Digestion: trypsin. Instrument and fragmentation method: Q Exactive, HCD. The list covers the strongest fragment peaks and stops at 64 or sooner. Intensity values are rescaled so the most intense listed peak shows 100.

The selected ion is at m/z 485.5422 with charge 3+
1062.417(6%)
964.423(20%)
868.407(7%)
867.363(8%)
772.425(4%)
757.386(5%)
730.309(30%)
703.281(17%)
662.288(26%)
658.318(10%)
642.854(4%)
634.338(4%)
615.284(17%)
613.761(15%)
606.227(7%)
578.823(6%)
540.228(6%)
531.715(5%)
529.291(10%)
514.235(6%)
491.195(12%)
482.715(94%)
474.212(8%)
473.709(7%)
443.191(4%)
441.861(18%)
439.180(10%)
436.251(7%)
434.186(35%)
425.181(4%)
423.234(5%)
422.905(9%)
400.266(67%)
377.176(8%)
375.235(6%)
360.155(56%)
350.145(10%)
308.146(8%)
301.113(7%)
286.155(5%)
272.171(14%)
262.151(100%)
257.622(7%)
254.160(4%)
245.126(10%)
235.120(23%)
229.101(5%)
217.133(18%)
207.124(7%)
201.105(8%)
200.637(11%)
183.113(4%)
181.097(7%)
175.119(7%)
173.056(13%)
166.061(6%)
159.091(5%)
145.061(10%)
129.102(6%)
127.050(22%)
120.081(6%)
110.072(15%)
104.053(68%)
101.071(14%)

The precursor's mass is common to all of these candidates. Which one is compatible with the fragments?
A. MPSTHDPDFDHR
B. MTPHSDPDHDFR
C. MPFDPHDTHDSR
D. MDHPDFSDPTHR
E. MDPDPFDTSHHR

Answer: C, MPFDPHDTHDSR. b and y ions matched: 4 for A, 2 for B, 17 for C, 2 for D and 3 for E.

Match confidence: confident, 99%
Marked peaks:
mz,ion
104.053,imm M
110.072,imm H
120.081,imm F
175.119,y1
201.105,a2
207.124,PH-CO internal
229.101,b2
235.120,PH internal
245.126,y2-NH3
257.622,y4++
262.151,y2
308.146,y5++
350.145,DPH internal
360.155,y3-NH3
377.176,y3
425.181,y7-H2O++
434.186,y7++
441.861,y11+++
473.709,y8-H2O++
482.715,y8++
491.195,b4
514.235,y4
531.715,y9-NH3++
540.228,y9++
613.761,y10++
615.284,y5
662.288,y11++
703.281,PHDTHD internal
730.309,y6
867.363,y7
964.423,y8
1062.417,y9-NH3